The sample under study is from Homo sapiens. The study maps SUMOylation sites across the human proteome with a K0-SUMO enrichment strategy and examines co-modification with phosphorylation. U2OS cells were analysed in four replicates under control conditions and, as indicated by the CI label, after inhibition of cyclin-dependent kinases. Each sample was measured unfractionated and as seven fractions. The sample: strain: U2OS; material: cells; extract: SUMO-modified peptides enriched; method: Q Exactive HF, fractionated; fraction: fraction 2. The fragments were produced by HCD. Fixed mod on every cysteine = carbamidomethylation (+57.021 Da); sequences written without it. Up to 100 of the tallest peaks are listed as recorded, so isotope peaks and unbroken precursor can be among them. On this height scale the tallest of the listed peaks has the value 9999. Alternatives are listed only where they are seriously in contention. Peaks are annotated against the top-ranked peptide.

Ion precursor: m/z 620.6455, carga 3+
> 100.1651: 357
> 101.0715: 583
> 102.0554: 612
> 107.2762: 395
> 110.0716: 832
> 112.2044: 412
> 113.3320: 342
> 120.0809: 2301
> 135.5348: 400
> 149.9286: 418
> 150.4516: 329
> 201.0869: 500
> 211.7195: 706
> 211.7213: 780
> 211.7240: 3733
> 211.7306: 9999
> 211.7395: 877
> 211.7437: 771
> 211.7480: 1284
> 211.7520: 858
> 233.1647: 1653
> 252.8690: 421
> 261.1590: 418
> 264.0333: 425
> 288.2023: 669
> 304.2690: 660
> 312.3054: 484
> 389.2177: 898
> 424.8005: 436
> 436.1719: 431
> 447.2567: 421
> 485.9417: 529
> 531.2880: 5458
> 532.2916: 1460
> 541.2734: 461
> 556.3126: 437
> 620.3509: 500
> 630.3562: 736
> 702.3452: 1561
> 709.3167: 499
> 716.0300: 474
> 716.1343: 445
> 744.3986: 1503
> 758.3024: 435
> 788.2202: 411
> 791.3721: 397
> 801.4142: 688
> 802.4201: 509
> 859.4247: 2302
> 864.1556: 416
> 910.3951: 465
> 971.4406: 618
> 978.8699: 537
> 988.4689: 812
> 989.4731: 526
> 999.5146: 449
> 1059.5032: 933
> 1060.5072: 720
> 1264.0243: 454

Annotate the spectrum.
101.07 = imm(Q), 102.06 = imm(E), 120.08 = imm(F), 233.16 = a2, 261.16 = b2, 288.20 = y2, 389.22 = b3, 531.29 = y4, 532.29 = y4 13C, 630.36 = y5, 702.35 = b6, 744.40 = y6, 791.37 = y14-H2O++, 801.41 = b7, 802.42 = b7 13C, 859.42 = y7, 971.44 = y8-NH3, 988.47 = y8, 989.47 = y8 13C, 1059.50 = y9, 1060.51 = y9 13C

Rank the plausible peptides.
{"FLQPTDVAEDNVNELR": "secure, 99%"}